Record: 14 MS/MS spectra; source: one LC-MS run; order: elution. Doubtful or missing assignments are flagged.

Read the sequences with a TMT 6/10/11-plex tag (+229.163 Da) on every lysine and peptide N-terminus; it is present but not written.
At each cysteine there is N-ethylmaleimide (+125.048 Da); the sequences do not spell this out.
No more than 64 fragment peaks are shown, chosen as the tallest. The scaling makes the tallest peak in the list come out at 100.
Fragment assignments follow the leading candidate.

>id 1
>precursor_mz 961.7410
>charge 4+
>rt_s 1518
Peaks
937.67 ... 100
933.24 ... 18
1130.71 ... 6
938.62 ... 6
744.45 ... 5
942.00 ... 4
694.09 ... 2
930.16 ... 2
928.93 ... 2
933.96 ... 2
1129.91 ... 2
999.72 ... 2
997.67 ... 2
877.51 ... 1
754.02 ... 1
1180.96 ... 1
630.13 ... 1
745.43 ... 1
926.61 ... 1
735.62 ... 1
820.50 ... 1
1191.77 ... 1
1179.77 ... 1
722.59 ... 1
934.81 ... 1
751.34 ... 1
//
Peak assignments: 694.09 b8^2; 744.45 b9^2; 933.24 y15^2; 937.67 parent-98^4; 942.00 b13-98^2
What it could be:
1. AKEVENEQTPVS[Phospho]EPEEEKGSQPGPPVER (0.45)
2. AKEVENEQT[Phospho]PVSEPEEEKGSQPGPPVER (0.30)
3. AKEVENEQTPVSEPEEEKGS[Phospho]QPGPPVER (0.05)

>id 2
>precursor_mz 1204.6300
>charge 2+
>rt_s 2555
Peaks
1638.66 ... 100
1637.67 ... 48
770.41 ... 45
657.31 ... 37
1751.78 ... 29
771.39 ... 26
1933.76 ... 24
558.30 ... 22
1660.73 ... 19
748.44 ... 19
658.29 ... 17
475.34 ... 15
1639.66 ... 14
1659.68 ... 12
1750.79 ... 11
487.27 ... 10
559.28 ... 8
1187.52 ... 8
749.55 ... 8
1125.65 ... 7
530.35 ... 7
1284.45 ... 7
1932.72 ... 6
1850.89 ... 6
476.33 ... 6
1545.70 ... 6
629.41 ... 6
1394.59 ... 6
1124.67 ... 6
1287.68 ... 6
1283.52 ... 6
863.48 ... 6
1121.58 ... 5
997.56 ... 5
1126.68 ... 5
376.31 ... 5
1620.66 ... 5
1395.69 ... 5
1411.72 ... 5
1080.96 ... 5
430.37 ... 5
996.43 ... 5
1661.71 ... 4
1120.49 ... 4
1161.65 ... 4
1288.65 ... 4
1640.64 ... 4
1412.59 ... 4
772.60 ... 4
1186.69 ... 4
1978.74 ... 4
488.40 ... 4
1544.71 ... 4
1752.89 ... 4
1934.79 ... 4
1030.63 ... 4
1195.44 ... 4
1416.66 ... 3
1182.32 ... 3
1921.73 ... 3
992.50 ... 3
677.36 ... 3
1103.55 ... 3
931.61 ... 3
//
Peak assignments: 376.31 y1; 475.34 y2; 476.33 y2 13C; 487.27 b3; 488.40 b3 13C; 530.35 a4; 558.30 b4; 559.28 b4 13C; 629.41 a5; 657.31 b5; 658.29 b5 13C; 677.36 y4; 748.44 y5; 749.55 y5 13C; 770.41 b6; 771.39 b6 13C; 863.48 y6; 992.50 y7; 996.43 b8; 1103.55 y8-17; 1120.49 y8; 1124.67 b9; 1283.52 y9; 1287.68 b10; 1288.65 b10 13C; 1394.59 y10-17; 1395.69 y10-17 13C; 1411.72 y10; 1412.59 y10 13C; 1544.71 b12; 1620.66 y12-17; 1637.67 y12; 1659.68 b13; 1750.79 y13; 1932.72 b16
What it could be:
1. EAGAVLPEQYQEDASDVK via the M+1 peak (0.80)
2. EAGAVLPEQYQ[Deamidated]EDASDVK (0.10)
3. EAGAVLPEQ[Deamidated]YQEDASDVK (0.05)

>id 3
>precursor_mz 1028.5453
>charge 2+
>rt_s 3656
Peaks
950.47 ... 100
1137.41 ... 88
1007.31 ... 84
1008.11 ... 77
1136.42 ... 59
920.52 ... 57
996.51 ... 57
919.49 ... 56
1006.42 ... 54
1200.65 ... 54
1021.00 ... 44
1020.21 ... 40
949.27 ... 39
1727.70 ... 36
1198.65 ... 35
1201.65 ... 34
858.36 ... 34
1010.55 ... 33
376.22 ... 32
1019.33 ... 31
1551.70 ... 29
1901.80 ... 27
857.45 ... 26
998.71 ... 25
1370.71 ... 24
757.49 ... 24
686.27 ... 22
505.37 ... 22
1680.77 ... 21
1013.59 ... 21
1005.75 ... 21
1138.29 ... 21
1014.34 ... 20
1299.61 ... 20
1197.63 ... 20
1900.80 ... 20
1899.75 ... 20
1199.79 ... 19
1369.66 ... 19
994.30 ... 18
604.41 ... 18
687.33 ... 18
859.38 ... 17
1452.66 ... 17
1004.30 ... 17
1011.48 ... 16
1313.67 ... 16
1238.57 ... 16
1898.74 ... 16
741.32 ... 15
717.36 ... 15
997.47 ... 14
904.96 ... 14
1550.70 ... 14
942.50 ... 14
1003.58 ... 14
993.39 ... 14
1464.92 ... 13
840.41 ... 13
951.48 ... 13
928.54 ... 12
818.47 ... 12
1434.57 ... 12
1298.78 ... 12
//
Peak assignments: 376.22 y1; 505.37 y2; 604.41 y3; 686.27 b3; 717.36 y4; 757.49 b4; 818.47 y5; 840.41 b5-18; 858.36 b5; 859.38 b5 13C; 919.49 y6; 993.39 a6; 1019.33 parent-18^2; 1136.42 b7; 1197.63 y8; 1298.78 y9; 1369.66 y10; 1550.70 b11
What it could be:
1. VCEATYDTTLVEK via the M+1 peak (0.99)
Matched intensity: 24%
Backbone bonds with an ion: 9 of 12

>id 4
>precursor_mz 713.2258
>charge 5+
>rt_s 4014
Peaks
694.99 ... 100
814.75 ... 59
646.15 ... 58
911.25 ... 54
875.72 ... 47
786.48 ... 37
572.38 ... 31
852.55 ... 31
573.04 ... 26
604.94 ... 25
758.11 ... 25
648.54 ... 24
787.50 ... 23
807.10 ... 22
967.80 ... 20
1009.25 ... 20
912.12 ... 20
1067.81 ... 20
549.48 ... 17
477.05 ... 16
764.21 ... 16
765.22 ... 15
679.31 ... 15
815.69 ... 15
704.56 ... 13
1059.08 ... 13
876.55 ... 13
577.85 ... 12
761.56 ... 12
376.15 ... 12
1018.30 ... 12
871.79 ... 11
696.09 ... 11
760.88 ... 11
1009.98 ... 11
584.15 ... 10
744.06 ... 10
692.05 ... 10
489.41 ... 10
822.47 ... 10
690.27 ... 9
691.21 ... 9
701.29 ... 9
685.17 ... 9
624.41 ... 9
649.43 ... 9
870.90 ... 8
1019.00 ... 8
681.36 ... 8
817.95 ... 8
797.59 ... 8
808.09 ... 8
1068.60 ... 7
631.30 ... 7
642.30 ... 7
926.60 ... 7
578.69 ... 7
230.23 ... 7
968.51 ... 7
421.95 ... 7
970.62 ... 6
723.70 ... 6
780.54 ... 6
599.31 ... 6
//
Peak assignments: 376.15 y1; 489.41 y2; 549.48 b8^2; 572.38 y6^2 or y3-18; 646.15 y7^2; 648.54 b10^2; 681.36 y14^3; 760.88 b12^2; 764.21 y9^2; 786.48 y5; 787.50 y5 13C; 807.10 b20^3; 814.75 y10^2; 817.95 b13^2; 822.47 y18^3; 875.72 b14^2; 911.25 b15^2; 967.80 b16^2; 1009.25 b17-18^2; 1018.30 b17^2; 1067.81 b18^2
What it could be:
1. DVPITSVRPTPQNDAITVHFKPVTLK via the M+1 peak (0.98)
Matched intensity: 47%
Backbone bonds with an ion: 14 of 25

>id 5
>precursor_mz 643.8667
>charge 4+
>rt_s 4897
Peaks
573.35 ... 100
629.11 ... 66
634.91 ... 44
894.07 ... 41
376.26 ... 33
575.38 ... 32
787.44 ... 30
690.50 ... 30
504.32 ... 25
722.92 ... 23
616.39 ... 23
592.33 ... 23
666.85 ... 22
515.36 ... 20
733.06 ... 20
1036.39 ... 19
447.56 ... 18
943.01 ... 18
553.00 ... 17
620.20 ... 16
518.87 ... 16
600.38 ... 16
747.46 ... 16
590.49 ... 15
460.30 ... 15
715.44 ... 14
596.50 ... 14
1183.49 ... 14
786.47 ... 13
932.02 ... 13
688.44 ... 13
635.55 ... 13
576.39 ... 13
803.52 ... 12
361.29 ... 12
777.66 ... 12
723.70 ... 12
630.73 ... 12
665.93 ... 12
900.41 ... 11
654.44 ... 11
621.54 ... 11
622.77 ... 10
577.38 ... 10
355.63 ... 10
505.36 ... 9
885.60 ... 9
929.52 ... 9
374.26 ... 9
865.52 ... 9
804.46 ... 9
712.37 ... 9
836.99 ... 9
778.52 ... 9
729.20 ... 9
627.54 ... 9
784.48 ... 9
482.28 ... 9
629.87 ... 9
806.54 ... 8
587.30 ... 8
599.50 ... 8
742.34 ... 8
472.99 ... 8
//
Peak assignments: no ion series assigned
What it could be: not identified

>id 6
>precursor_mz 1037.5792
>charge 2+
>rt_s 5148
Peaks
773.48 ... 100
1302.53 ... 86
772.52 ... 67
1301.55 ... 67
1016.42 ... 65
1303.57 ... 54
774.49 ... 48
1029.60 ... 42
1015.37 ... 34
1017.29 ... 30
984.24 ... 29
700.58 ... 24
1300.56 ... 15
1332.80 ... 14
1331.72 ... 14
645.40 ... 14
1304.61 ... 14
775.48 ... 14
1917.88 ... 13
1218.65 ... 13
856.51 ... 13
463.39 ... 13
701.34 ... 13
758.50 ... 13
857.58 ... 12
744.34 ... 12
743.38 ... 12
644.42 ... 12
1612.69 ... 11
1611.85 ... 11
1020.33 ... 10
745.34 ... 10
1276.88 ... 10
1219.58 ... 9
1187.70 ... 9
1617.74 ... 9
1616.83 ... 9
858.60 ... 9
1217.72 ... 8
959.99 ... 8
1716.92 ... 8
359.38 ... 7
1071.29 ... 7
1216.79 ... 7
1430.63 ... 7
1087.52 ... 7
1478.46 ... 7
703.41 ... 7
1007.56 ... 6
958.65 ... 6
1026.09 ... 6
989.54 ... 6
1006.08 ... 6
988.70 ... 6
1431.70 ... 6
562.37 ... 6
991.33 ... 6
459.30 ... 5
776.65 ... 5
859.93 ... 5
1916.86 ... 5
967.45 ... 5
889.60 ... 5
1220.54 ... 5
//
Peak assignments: 463.39 y2; 562.37 y3; 644.42 b4; 743.38 b5; 772.52 y5; 856.51 b6; 988.70 y7; 1216.79 y8; 1300.56 b9
What it could be:
1. EVGEVLCTDPLVSK via the M+2 peak (0.90)
Matched intensity: 13%
Backbone bonds with an ion: 7 of 13

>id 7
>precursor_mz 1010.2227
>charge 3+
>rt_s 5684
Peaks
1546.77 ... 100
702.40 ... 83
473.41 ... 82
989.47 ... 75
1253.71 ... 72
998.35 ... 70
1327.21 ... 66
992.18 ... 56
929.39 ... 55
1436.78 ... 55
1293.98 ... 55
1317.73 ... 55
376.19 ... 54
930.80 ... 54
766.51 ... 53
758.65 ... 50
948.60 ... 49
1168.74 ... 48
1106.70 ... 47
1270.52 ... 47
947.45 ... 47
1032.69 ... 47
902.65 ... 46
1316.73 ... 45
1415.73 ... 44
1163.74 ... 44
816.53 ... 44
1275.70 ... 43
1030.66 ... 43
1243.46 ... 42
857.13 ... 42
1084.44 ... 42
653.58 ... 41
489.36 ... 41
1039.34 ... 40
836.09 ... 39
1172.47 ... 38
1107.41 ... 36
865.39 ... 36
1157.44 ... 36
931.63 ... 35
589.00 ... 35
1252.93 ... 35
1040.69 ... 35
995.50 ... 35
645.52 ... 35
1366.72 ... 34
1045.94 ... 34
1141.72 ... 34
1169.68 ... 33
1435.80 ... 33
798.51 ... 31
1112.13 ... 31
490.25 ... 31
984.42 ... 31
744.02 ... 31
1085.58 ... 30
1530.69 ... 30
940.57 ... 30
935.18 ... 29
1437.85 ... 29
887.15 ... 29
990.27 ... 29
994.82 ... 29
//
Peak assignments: 376.19 y1; 489.36 y2; 702.40 y4; 816.53 y5; 930.80 y14^2; 940.57 b6; 947.45 y6; 995.50 y15^2; 1084.44 y7; 1085.58 y7 13C; 1106.70 b17^2; 1163.74 b18^2; 1172.47 y18^2; 1293.98 y20^2; 1316.73 y9; 1415.73 y10
What it could be:
1. LVLEQQVETTNQVMTHMNNVLK via the M+1 peak (0.90)
2. LVLEQQVETTN[Deamidated]QVMTHMNNVLK (0.05)
Matched intensity: 26%
Backbone bonds with an ion: 13 of 21

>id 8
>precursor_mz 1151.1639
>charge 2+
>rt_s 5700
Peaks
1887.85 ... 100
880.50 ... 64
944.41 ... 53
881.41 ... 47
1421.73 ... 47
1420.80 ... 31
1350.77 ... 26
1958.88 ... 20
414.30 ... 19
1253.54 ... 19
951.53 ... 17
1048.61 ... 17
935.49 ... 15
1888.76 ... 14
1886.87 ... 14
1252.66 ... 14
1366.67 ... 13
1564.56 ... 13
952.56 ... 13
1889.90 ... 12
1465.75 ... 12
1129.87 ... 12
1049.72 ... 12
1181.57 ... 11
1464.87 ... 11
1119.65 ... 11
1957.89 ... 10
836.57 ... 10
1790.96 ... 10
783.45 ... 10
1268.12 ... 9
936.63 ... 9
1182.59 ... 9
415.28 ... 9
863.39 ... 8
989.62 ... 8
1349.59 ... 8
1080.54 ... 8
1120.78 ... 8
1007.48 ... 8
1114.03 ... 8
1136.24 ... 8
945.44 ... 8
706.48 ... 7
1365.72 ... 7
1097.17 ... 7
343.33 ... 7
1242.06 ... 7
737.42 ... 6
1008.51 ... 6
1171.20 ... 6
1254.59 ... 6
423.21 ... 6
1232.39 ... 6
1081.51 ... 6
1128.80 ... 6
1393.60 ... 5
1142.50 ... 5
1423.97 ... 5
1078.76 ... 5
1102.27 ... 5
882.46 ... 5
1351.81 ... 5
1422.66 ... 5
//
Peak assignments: 343.33 b1; 414.30 b2; 737.42 b5; 783.45 y7; 836.57 b6; 863.39 y8-17; 880.50 y8; 935.49 b7; 936.63 b7 13C; 944.41 y18^2; 951.53 y9; 952.56 y9 13C; 1048.61 b8; 1049.72 b8 13C; 1080.54 y10; 1081.51 y10 13C; 1119.65 b9; 1120.78 b9 13C; 1181.57 y11; 1182.59 y11 13C; 1252.66 y12; 1365.72 y13; 1420.80 b12; 1464.87 y14; 1465.75 y14 13C; 1886.87 y18
What it could be:
1. LAPPEVVIATEAPPPSLVDR via the M+1 peak (0.99)
Matched intensity: 44%
Backbone bonds with an ion: 11 of 19

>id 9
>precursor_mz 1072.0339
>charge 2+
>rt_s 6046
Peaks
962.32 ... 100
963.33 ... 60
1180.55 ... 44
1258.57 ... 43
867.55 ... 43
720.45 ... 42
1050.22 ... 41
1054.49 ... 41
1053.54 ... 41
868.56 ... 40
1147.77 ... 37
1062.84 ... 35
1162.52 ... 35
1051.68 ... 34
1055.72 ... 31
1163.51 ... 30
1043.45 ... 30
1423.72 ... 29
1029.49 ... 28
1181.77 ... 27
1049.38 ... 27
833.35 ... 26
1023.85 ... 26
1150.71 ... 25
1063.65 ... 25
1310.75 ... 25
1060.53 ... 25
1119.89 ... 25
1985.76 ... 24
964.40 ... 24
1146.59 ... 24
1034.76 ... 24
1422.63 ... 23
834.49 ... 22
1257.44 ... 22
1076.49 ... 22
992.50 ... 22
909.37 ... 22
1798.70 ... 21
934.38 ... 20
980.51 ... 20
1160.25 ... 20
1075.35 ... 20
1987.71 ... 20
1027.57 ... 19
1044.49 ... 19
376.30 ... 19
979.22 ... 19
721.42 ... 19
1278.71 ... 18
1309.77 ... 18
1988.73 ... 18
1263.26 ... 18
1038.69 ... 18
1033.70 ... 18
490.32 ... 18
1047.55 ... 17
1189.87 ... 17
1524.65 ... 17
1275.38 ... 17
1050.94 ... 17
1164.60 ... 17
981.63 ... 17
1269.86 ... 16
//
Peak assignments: 376.30 y1; 490.32 y2; 720.45 y4; 721.42 y4 13C; 833.35 b4; 867.55 y5; 934.38 a5; 962.32 b5; 963.33 b5 13C; 980.51 y6; 1062.84 parent-18^2; 1075.35 b6; 1162.52 b7; 1163.51 b7 13C; 1180.55 y8; 1309.77 y9; 1422.63 b9
What it could be:
1. DCMEEISLFTENK via the M+1 peak (0.99)
Matched intensity: 33%
Backbone bonds with an ion: 8 of 12

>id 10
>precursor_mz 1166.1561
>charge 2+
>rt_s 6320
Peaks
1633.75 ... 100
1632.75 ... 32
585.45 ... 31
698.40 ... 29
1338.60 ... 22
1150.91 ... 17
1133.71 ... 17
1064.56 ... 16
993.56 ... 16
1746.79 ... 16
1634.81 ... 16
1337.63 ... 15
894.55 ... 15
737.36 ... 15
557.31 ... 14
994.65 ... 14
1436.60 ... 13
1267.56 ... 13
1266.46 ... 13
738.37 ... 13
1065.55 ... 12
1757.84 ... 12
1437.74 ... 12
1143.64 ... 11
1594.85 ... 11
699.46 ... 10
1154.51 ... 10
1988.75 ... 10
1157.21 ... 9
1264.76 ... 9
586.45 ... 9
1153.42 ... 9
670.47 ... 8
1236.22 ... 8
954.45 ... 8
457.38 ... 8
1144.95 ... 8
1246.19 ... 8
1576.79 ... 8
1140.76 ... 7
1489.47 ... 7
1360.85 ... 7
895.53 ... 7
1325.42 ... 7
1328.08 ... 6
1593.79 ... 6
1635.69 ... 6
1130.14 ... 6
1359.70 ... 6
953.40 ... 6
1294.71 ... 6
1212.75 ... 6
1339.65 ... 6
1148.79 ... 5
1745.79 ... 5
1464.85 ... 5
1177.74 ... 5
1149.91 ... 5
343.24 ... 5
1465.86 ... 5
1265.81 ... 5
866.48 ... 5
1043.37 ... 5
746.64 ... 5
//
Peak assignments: 343.24 b1; 457.38 b3; 557.31 a4 or y6-17; 585.45 b4; 586.45 b4 13C; 670.47 a5; 698.40 b5; 699.46 b5 13C; 737.36 y7; 894.55 b7; 895.53 b7 13C; 953.40 y9; 993.56 b8; 1064.56 b9; 1065.55 b9 13C; 1153.42 y11; 1177.74 b10; 1264.76 b11; 1265.81 b11 13C; 1266.46 y12; 1337.63 y13; 1359.70 b12-18; 1360.85 b12-17; 1436.60 y14; 1437.74 y14 13C; 1464.85 b13; 1465.86 b13 13C; 1576.79 b14-17; 1593.79 b14; 1632.75 y16; 1745.79 y17
What it could be:
1. LGGQLPVVAISLSEYPSSGAR via the M+1 peak (0.99)
Matched intensity: 47%
Backbone bonds with an ion: 12 of 20

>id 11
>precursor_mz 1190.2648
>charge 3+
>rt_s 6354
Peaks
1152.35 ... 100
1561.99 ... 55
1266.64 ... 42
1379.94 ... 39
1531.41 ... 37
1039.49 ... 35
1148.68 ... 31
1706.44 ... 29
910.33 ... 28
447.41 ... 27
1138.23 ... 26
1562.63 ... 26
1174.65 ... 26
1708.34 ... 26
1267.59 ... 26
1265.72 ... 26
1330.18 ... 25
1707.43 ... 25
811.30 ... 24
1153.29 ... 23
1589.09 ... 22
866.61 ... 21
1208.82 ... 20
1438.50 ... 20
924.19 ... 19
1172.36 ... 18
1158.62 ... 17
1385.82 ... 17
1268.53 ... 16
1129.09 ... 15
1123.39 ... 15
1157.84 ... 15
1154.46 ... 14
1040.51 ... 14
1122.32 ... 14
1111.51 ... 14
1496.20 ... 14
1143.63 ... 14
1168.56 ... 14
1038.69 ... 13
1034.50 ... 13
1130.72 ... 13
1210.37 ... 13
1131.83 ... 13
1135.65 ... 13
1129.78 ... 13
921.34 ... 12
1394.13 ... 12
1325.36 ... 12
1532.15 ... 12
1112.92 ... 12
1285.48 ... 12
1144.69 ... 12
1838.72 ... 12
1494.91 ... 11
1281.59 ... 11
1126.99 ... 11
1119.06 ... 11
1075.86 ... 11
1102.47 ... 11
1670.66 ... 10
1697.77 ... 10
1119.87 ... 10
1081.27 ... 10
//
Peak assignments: 447.41 y2; 811.30 b5; 866.61 y11^2; 910.33 b6; 921.34 y5; 924.19 y12^2; 1034.50 y6; 1039.49 b7; 1040.51 b7 13C; 1152.35 y16^2 or b8; 1265.72 y18^2; 1266.64 b9; 1267.59 b9 13C; 1330.18 y19^2; 1379.94 y20^2; 1531.41 y23^2; 1561.99 b23^2
What it could be:
1. YDATMVEINPMVEDSD[Dehydrated]GKVLCMDAK (0.50)
2. YDATMVEINPMVEDS[Dehydrated]DGKVLCMDAK (0.30)
3. YDATMVEINPMVED[Dehydrated]SDGKVLCMDAK (0.05)

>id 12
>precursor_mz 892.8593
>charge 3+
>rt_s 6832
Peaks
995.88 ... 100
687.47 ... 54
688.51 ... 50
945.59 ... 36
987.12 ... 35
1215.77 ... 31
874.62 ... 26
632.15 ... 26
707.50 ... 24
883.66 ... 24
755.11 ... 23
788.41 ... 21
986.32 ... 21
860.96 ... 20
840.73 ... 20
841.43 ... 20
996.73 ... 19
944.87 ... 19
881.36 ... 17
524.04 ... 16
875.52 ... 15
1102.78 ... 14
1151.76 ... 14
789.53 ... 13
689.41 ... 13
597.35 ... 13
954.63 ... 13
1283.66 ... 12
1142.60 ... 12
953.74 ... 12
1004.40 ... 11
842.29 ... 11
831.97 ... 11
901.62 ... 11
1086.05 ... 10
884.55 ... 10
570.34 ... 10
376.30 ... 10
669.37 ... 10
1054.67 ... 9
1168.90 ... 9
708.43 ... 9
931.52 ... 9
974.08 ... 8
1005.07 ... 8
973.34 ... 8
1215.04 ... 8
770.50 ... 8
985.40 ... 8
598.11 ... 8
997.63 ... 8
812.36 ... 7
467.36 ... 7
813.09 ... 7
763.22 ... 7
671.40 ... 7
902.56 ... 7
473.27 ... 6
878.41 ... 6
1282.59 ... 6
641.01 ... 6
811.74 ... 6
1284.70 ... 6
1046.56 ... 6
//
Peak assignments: no ion series assigned
What it could be: unassigned

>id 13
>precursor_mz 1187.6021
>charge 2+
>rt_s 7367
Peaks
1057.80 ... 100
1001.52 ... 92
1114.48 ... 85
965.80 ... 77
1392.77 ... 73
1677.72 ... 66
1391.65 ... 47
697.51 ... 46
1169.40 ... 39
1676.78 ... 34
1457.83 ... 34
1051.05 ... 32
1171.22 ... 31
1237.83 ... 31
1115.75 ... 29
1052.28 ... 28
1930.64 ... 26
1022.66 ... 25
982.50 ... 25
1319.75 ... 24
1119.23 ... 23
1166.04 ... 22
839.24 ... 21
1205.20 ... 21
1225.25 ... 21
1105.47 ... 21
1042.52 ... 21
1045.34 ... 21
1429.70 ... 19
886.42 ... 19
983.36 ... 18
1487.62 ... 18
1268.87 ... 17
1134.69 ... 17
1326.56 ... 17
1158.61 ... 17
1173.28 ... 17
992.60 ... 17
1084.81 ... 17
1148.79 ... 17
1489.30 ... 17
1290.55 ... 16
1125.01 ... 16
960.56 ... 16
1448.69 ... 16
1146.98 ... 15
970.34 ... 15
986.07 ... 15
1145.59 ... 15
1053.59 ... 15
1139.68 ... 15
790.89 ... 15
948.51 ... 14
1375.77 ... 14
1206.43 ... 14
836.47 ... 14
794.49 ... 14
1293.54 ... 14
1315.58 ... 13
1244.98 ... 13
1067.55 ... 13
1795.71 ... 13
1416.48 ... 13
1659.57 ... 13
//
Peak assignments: 697.51 y7; 982.50 y9; 983.36 y9 13C; 1148.79 b8; 1326.56 y13; 1391.65 b11; 1448.69 b12; 1676.78 b13
What it could be:
1. FTTPIEETGGEGCPGVALIQ via the M+1 peak (0.70)

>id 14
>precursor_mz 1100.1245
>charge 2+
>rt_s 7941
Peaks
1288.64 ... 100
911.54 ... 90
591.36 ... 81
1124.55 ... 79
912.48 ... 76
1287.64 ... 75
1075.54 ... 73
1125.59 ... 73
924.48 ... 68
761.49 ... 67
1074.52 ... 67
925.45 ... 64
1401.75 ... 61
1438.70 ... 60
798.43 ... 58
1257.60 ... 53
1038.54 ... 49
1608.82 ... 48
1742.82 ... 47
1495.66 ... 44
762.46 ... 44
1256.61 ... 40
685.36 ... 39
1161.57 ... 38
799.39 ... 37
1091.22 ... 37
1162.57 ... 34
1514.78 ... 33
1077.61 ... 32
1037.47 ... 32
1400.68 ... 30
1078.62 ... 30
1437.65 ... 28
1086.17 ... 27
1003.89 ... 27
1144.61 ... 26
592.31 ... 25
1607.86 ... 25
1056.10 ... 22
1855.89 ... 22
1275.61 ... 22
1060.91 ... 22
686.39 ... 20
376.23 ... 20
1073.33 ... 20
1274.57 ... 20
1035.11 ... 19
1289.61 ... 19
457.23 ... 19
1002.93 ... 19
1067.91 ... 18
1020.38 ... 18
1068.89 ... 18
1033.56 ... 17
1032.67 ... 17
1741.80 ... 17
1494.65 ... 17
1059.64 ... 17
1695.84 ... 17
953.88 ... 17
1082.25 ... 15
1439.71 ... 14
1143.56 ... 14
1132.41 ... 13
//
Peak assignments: 376.23 y1; 457.23 b2; 591.36 y3; 592.31 y3 13C; 685.36 b3; 761.49 y5; 798.43 b4; 799.39 b4 13C; 911.54 b5; 924.48 y6; 1037.47 y7; 1074.52 b6; 1124.55 y8; 1143.56 b7-18; 1144.61 b7-17; 1161.57 b7; 1162.57 b7 13C; 1257.60 b8-17; 1274.57 b8; 1287.64 y9; 1400.68 y10; 1437.65 b9; 1494.65 b10; 1607.86 b11; 1741.80 y12
What it could be:
1. NLCLLYSLYGISQK via the M+1 peak (0.98)
Matched intensity: 44%
Backbone bonds with an ion: 11 of 13

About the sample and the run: Origin (species): Mus musculus. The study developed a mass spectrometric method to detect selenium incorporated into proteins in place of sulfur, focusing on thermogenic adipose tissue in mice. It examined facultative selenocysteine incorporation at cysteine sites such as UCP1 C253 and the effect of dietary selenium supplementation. Peptides were produced with trypsin as the protease. Run on LTQ Orbitrap Velos, fragmented with CID. The fragment scans are low resolution (about ±0.5 m/z).